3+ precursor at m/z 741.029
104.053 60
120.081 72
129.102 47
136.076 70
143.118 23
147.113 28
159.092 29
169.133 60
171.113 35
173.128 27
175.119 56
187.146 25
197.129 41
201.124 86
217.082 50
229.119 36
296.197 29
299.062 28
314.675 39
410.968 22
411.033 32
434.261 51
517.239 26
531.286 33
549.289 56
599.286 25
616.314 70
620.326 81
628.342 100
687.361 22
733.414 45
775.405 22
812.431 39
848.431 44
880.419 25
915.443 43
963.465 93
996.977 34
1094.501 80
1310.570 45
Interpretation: no confident match
Measured neutral mass: 2220.065 Da

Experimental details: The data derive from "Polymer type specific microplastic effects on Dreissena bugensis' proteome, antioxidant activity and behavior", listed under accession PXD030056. The sample material stems from Dreissena rostriformis bugensis. Sample details: material: digestive gland. Protein digestion was performed with trypsin. Acquisition was done on Q Exactive HF-X.